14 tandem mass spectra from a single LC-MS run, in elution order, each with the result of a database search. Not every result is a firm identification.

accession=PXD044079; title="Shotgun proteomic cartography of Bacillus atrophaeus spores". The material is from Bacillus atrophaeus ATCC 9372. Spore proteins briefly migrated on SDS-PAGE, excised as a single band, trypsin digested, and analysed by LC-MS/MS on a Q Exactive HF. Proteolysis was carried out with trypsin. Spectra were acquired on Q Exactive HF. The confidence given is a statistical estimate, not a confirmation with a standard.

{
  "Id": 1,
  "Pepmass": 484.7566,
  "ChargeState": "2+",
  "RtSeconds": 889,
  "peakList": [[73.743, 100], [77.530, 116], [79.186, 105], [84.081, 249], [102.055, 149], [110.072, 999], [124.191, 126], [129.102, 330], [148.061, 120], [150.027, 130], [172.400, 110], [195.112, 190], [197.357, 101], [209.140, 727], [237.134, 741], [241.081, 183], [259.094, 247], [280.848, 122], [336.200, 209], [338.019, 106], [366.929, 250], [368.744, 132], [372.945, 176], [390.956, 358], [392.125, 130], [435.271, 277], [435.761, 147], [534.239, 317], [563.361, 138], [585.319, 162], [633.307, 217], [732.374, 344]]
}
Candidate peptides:
1) HVVVKEEE: near certain, 99%
Bonds covered: 5 of 7
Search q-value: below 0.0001
Protein match: Small ribosomal subunit protein bS6 (rpsF, A0ABM5M320)
Stretches of unproven order: H1-V2
Fragment matches:
84.08 → imm(K-NH3)
102.06 → imm(E)
110.07 → imm(H)
148.06 → y1
209.14 → a2
237.13 → b2
259.09 → y2-H2O
336.20 → b3
435.27 → b4
534.24 → y4
563.36 → b5
633.31 → y5
732.37 → y6

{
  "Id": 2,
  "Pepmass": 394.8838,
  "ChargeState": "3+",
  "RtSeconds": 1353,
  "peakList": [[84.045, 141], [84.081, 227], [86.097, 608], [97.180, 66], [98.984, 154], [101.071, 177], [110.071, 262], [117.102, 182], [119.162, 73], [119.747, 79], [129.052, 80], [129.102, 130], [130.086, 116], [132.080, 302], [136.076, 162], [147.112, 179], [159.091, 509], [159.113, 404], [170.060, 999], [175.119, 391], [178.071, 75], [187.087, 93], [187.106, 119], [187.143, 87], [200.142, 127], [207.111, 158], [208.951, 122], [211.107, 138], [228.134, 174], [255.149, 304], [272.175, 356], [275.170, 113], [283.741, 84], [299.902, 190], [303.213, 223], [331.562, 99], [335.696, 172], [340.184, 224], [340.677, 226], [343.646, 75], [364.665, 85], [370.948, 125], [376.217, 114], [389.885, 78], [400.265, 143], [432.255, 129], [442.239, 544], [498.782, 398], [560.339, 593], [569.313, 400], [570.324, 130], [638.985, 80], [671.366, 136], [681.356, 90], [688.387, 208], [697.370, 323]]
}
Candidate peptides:
1) WISVQHEKR: near certain, 99%
Bonds covered: 7 of 8
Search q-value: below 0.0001
Protein match: Aldehyde dehydrogenase (BATR1942_01265, A0ABM5LTM7)
Stretches of unproven order: S3-V4
Fragment matches:
84.05 → imm(E-H2O)
84.08 → imm(K-NH3)
86.10 → imm(L/I)
101.07 → imm(Q)
110.07 → imm(H)
159.09 → imm(W)
175.12 → y1
272.18 → a2
303.21 → y2
340.18 → y5-H2O^2
340.68 → y5-NH3^2
432.26 → y3
442.24 → y7^2
498.78 → y8^2
569.31 → y4
697.37 → y5

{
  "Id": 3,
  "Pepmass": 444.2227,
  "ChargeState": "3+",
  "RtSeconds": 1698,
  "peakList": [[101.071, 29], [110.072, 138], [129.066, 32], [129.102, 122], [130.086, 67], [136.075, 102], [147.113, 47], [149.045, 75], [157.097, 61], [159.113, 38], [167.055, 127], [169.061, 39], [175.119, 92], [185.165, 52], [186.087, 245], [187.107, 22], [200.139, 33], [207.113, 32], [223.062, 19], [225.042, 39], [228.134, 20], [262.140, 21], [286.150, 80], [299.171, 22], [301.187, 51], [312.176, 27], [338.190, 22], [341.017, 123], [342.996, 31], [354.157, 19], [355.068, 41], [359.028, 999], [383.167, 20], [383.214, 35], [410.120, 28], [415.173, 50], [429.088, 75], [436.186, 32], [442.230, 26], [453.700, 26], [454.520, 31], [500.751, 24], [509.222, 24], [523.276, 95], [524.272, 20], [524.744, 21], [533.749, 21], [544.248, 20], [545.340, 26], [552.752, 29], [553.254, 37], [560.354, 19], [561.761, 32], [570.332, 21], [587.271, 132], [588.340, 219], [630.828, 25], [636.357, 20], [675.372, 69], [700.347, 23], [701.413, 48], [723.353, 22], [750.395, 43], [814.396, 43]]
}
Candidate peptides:
1) AGTTSVNIGM(ox)AHR: very likely, 90%
Bonds covered: 8 of 12
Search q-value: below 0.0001
Protein match: 2-oxoglutarate dehydrogenase E1 component (sucA, A0ABM5LXN8)
Stretches of unproven order: A1-G2, S5-V6, G9-M10
Fragment matches:
101.07 → a2
110.07 → imm(H)
129.07 → b2
175.12 → y1
312.18 → y2
383.21 → y3
500.75 → y9^2
523.28 → y5-CH4SO
587.27 → y5
636.36 → y6-CH4SO
700.35 → y6
750.40 → y7-CH4SO
814.40 → y7

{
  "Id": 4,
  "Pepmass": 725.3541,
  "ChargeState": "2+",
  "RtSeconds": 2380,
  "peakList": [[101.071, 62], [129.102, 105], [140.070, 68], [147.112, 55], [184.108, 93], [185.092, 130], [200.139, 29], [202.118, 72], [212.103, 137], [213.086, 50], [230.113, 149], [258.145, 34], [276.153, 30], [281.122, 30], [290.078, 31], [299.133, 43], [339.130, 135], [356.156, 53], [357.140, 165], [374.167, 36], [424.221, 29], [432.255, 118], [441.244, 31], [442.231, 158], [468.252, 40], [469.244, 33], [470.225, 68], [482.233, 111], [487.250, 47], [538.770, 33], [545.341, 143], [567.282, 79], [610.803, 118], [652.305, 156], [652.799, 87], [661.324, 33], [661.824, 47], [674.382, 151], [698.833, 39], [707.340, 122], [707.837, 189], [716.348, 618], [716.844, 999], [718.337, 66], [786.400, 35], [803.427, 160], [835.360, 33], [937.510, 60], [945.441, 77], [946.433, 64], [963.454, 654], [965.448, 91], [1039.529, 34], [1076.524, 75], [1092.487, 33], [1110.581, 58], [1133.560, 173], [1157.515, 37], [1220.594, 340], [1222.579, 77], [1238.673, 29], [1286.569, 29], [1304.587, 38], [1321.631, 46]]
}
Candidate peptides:
1) QTSGIC(cam)EELREK: near certain, 99%
Bonds covered: 11 of 11
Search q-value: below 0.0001
Protein match: Glycerol kinase (glpK, A0ABM5LU50)
Stretches of unproven order: none
Fragment matches:
101.07 → a1
129.10 → y1-H2O
147.11 → y1
202.12 → a2
212.10 → b2-H2O
213.09 → b2-NH3
230.11 → b2
258.15 → y2-H2O
276.15 → y2
290.08 → int. C(cam)E
299.13 → b3-H2O
356.16 → b4-H2O
357.14 → b4-NH3
374.17 → b4
432.26 → y3
469.24 → b5-H2O
470.23 → b5-NH3
482.23 → y7^2
487.25 → b5
538.77 → y8^2
545.34 → y4
567.28 → y9^2
610.80 → y10^2
652.31 → b11^2
652.80 → y11-NH3^2
661.32 → y11^2
661.82 → y11^2+i
674.38 → y5
716.35 → prec-H2O^2
716.84 → prec-NH3^2
786.40 → y6-NH3
803.43 → y6
945.44 → y7-H2O
946.43 → y7-NH3
963.45 → y7
1076.52 → y8
1133.56 → y9
1157.52 → b10-NH3
1220.59 → y10
1286.57 → b11-NH3
1321.63 → y11

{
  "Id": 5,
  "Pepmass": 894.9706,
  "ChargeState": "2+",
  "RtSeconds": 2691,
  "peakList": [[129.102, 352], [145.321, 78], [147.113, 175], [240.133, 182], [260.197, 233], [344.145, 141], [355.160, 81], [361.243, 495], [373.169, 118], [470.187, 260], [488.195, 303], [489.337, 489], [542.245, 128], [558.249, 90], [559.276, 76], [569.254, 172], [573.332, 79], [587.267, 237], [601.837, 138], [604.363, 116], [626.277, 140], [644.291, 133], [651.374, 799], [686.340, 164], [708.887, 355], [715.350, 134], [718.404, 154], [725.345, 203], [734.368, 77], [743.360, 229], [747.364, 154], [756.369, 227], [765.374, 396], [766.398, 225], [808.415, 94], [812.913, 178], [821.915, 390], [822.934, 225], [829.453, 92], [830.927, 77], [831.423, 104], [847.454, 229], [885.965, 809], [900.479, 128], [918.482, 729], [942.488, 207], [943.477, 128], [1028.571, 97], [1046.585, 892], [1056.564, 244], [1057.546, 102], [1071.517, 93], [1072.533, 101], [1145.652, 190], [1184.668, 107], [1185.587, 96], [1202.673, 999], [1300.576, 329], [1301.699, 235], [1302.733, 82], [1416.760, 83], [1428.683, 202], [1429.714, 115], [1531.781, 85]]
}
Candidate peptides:
1) GSLDDVGVKAENDKTLK: near certain, 99%
Bonds covered: 15 of 16
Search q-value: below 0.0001
Protein match: Oligopeptide ABC transporter (Binding lipoprotein) (BATR1942_03350, A0ABM5LUU7)
Stretches of unproven order: G1-S2
Fragment matches:
129.10 → y1-H2O
147.11 → y1
240.13 → b3-H2O
260.20 → y2
344.15 → int. LDD
355.16 → b4-H2O
361.24 → y3
373.17 → b4
470.19 → b5-H2O
488.20 → b5
489.34 → y4
569.25 → b6-H2O
573.33 → y10^2
587.27 → b6
601.84 → y11^2
604.36 → y5
626.28 → b7-H2O
644.29 → b7
651.37 → y12^2
708.89 → y13^2
718.40 → y6
725.35 → b8-H2O
743.36 → b8
756.37 → b15-H2O^2
765.37 → b15^2
766.40 → y14^2
812.91 → b16-H2O^2
821.92 → b16^2
822.93 → y15^2
829.45 → y7-H2O
847.45 → y7
885.97 → prec-H2O^2
900.48 → y8-H2O
918.48 → y8
942.49 → b10
1028.57 → y9-H2O
1046.59 → y9
1071.52 → b11
1145.65 → y10
1184.67 → y11-H2O
1185.59 → b12
1202.67 → y11
1300.58 → b13
1416.76 → y13
1428.68 → b14
1531.78 → y14

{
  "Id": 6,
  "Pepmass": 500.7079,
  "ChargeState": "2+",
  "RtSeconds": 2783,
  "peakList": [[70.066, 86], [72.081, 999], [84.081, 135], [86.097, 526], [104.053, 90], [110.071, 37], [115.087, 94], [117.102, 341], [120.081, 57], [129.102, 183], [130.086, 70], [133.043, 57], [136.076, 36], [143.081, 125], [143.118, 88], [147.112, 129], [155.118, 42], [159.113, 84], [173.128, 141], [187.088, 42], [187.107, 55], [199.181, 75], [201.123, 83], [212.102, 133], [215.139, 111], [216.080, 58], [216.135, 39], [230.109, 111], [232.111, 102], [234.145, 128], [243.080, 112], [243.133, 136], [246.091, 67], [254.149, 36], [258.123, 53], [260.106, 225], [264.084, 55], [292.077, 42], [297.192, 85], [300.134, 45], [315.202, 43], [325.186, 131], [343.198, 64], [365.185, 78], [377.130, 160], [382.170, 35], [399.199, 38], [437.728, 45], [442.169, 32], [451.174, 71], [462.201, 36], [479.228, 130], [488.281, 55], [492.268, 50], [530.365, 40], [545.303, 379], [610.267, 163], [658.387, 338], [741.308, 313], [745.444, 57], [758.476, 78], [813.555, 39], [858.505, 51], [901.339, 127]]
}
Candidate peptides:
1) VC(cam)MMNMSK: near certain, 99%
Bonds covered: 7 of 7
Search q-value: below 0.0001
Protein match: Aspartate ammonia-lyase (BATR1942_10070, A0ABM5LYH3)
Stretches of unproven order: none
Fragment matches:
72.08 → imm(V)
84.08 → imm(K-NH3)
104.05 → imm(M)
129.10 → y1-H2O
130.09 → y1-NH3
133.04 → imm(C(cam))
147.11 → y1
216.14 → y2-H2O
232.11 → a2
234.15 → y2
260.11 → b2
365.19 → y3
377.13 → int. MMN
442.17 → y7-H2O^2
451.17 → y7^2
462.20 → y4-NH3
479.23 → y4
610.27 → y5
741.31 → y6
901.34 → y7

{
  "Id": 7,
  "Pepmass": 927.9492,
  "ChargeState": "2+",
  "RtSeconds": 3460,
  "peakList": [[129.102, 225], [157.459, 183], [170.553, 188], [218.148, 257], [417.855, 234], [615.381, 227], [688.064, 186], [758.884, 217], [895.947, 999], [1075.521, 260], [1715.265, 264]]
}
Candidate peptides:
1) TGAGAFM(ox)KTDEDAVNLAK: toss-up, 60%
Fragment matches:
129.10 → y1-H2O
218.15 → y2
615.38 → y6
895.95 → prec-CH4SO^2
1075.52 → y10

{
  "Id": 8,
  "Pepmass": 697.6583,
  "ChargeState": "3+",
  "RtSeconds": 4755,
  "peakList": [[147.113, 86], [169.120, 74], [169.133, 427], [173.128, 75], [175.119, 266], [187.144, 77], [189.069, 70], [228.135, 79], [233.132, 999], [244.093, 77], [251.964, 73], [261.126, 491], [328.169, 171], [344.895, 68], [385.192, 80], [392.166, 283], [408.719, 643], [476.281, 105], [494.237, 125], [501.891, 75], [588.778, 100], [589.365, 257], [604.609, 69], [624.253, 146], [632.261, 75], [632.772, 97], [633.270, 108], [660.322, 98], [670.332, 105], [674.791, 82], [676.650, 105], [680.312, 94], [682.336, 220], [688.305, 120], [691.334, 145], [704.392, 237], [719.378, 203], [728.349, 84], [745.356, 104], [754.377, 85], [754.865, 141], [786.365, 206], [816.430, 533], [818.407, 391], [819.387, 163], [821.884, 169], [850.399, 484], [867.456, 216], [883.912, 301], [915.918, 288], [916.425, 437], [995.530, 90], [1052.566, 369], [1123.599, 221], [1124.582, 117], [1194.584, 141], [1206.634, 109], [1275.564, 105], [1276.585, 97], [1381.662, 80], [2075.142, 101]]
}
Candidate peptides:
1) M(ox)LMGAGDEM(ox)AGKYDLTSLR: near certain, 99%
Bonds covered: 11 of 18
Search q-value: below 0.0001
Protein match: acetate--CoA ligase (BATR1942_12650, A0ABM5M020)
Stretches of unproven order: M1-L2, G6-M9, G11-K12, T16-L18
Fragment matches:
175.12 → y1
189.07 → int. MG
233.13 → a2
244.09 → int. AGD
261.13 → b2
328.17 → b3-CH4SO
385.19 → b4-CH4SO
392.17 → b3
476.28 → y4
589.37 → y5
691.33 → y12-H2O^2
704.39 → y6
786.37 → y14^2
821.88 → y15^2
850.40 → y16^2
867.46 → y7
915.92 → y17^2
916.43 → y17^2+i
1052.57 → y9
1123.60 → y10
1381.66 → y12-H2O

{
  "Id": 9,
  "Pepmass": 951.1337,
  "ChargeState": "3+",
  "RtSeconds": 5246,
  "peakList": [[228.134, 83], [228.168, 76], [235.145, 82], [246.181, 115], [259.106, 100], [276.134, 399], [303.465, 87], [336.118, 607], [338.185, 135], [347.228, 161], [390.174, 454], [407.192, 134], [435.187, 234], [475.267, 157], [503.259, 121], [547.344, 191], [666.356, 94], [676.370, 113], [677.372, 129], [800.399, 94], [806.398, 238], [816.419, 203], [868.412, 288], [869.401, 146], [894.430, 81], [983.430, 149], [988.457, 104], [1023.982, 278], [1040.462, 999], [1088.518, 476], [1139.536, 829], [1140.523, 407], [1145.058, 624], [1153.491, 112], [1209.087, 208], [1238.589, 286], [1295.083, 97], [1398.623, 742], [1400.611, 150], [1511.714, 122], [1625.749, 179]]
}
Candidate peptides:
1) GDYVKLEANDDYYGGRPYLDTVTVK: very likely, 90%
Bonds covered: 10 of 24
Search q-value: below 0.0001
Protein match: AppA (BATR1942_03325, A0ABM5LVI0)
Stretches of unproven order: G1-Y3, N9-D11, Y12-D20, T21-V22, V24-K25
Fragment matches:
228.17 → y2-H2O
246.18 → y2
336.12 → b3
347.23 → y3
407.19 → a4
435.19 → b4
547.34 → y5
676.37 → b6
816.42 → y14^2
988.46 → y17^2
1023.98 → y18^2
1088.52 → y19^2
1145.06 → y20^2
1209.09 → y21^2
1295.08 → b23-NH3^2

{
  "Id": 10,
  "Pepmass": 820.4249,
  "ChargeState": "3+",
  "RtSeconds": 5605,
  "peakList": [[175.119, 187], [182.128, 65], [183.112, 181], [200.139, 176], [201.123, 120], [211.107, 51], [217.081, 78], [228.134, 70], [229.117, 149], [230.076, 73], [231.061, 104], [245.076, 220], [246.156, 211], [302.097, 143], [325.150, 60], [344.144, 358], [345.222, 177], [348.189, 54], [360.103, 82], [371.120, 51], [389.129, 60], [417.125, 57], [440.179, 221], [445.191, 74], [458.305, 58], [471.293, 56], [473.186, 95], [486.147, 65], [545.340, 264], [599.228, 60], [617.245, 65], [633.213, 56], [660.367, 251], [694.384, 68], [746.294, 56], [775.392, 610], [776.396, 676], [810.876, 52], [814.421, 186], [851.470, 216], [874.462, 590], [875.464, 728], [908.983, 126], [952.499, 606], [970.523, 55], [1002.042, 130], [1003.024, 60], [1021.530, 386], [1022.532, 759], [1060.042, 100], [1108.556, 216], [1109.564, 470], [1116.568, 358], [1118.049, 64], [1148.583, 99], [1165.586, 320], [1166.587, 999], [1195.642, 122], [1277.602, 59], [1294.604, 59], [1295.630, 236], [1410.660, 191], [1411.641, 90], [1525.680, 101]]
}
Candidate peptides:
1) QVNDVSDSQVMVTDDRVIIAVR: very likely, 90%
Bonds covered: 10 of 21
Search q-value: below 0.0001
Protein match: Spore cortex protein (BATR1942_11680, A0ABM5LZT9)
Stretches of unproven order: Q1-V2, N3-D4, S8-V10, M11-D14, D15-I18, A20-V21
Fragment matches:
175.12 → y1
200.14 → a2
211.11 → b2-NH3
228.13 → b2
325.15 → b3-NH3
345.22 → y3
440.18 → b4-NH3
458.31 → y4
471.29 → y8^2
694.38 → y12^2
814.42 → prec-H2O^3
851.47 → y15^2
908.98 → y16^2
952.50 → y17^2
1002.04 → y18^2
1116.57 → y20^2
Apparently also in the isolation window: LDDEGSFVDDSIVAR, 2+, precursor 819.38. Ions: b2 229.12, y2 246.16, b3 344.14, b4 473.19, y5 545.34, b6 617.25, y6 660.37, y7 775.39, y8 874.46, y9 1021.53, y10 1108.56, y11 1165.59

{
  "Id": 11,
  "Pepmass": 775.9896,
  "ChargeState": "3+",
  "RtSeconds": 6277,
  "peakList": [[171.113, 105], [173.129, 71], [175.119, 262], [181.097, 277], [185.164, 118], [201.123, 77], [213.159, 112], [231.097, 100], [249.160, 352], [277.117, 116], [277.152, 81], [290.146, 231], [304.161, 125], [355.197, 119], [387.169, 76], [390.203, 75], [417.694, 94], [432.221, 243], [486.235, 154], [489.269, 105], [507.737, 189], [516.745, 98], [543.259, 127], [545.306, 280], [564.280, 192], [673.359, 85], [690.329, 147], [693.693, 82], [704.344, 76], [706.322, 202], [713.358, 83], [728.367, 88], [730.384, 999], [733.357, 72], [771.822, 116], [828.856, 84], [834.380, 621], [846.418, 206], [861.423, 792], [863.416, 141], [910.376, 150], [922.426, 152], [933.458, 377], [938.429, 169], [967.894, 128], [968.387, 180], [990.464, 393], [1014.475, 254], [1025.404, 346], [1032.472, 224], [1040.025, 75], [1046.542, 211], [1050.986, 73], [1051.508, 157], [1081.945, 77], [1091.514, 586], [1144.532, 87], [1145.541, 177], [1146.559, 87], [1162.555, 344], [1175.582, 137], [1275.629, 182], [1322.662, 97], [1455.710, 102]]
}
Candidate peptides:
1) YLDDYNYFSGC(cam)FGYRDDR: very likely, 90%
Bonds covered: 8 of 17
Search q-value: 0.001
Protein match: SIR2-like domain-containing protein (BATR1942_18100, A0ABM5M326)
Stretches of unproven order: Y7-D16
Fragment matches:
175.12 → y1
249.16 → a2
277.15 → b2
290.15 → y2
543.26 → y4-H2O
706.32 → y5-H2O
771.82 → y12^2
828.86 → y13^2
910.38 → y14^2
967.89 → y15^2
968.39 → y15^2+i
1025.40 → y16^2
1081.95 → y17^2

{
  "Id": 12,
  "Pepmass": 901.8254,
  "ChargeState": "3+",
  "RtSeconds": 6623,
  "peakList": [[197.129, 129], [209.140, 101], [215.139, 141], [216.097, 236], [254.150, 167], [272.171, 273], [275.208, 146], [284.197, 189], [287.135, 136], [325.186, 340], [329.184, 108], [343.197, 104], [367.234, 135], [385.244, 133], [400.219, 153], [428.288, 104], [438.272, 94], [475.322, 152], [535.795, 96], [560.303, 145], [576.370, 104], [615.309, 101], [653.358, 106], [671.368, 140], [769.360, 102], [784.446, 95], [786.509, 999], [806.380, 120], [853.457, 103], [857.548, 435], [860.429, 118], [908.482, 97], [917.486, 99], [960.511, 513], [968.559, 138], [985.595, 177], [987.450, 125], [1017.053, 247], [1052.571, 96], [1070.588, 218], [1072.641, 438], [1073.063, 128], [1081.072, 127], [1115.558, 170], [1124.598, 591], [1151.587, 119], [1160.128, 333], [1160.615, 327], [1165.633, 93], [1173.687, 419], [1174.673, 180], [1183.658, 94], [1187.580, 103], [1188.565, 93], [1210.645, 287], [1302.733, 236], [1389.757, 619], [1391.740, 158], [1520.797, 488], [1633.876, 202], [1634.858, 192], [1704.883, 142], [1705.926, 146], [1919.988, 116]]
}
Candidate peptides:
1) LGLTASQISQALMSETSQAPLTTVKK: near certain, 99%
Bonds covered: 18 of 25
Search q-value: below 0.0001
Protein match: Transporter involved in surfactin self-resistance (BATR1942_00890, A0ABM5LTE9)
Stretches of unproven order: L1-L3, S9-A11, P20-L21, T23-V24
Fragment matches:
197.13 → int. LT-H2O
215.14 → int. LT
216.10 → int. SQ
275.21 → y2
284.20 → b3
287.14 → int. ASQ
329.18 → int. SQI
343.20 → int. GLTA
367.23 → b4-H2O
385.24 → b4
400.22 → int. ASQI
438.27 → b5-H2O
475.32 → y4
576.37 → y5
653.36 → b7-H2O
671.37 → b7
784.45 → b8
786.51 → y7
857.55 → y8
908.48 → y17-NH3^2
960.51 → y18^2
968.56 → y9-NH3
985.60 → y9
1017.05 → y19^2
1052.57 → b11-H2O
1070.59 → b11
1072.64 → y10
1081.07 → y20^2
1124.60 → y21^2
1151.59 → y22-NH3^2
1160.13 → y22^2
1173.69 → y11
1183.66 → b12
1210.65 → y23^2
1302.73 → y12
1389.76 → y13
1520.80 → y14
1633.88 → y15
1919.99 → y18

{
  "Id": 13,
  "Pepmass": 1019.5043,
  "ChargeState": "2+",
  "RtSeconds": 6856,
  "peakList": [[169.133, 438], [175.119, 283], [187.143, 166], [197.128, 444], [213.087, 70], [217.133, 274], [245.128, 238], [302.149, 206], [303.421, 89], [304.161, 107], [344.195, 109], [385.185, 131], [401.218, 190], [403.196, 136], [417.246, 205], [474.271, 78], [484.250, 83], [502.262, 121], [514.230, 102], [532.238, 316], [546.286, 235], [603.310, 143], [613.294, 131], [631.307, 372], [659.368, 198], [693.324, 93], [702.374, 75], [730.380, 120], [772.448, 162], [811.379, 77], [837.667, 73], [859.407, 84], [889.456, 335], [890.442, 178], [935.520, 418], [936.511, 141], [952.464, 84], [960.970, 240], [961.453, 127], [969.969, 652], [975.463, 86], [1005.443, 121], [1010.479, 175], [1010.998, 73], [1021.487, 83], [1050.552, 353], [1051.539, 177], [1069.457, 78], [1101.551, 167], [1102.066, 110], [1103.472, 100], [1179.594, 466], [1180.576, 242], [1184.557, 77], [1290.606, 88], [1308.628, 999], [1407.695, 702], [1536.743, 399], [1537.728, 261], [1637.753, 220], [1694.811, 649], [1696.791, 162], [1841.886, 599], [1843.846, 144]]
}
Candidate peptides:
1) VPFGTEVEEDYLLEIER: near certain, 99%
Bonds covered: 16 of 16
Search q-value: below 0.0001
Protein match: Enoyl-CoA hydratase/3-hydroxyacyl-CoA dehydrogenase (BATR1942_14340, A0ABM5M0Z0)
Stretches of unproven order: none
Fragment matches:
169.13 → a2
175.12 → y1
197.13 → b2
217.13 → int. PF-CO
245.13 → int. PF
302.15 → int. PFG
304.16 → y2
344.20 → b3
401.22 → b4
403.20 → int. PFGT
417.25 → y3
474.27 → a5
484.25 → b5-H2O
502.26 → b5
532.24 → int. PFGTE
546.29 → y4
603.31 → a6
613.29 → b6-H2O
631.31 → b6
659.37 → y5
730.38 → b7
772.45 → y6
859.41 → b8
935.52 → y7
960.97 → y16-H2O^2
961.45 → y16-NH3^2
969.97 → y16^2
1011.00 → prec-NH3^2
1050.55 → y8
1103.47 → b10
1179.59 → y9
1290.61 → y10-H2O
1308.63 → y10
1407.70 → y11
1536.74 → y12
1694.81 → y14
1841.89 → y15

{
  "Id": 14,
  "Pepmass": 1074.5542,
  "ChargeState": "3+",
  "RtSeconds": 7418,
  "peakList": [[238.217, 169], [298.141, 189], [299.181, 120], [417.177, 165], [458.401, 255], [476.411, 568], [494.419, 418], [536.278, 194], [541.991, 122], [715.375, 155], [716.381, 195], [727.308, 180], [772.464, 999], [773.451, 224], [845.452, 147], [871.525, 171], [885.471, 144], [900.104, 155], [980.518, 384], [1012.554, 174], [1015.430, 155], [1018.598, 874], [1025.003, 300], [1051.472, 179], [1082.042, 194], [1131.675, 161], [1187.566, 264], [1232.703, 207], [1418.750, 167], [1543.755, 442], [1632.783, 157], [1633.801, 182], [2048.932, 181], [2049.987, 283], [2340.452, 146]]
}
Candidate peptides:
1) VMQELTEYGLVPEAWGGETIFVPLSALSGK: toss-up, 60%
Fragment matches:
298.14 → int. PEA
772.46 → y8
871.53 → y9
1018.60 → y10
1051.47 → b9
1131.68 → y11
1232.70 → y12
1543.76 → b14-NH3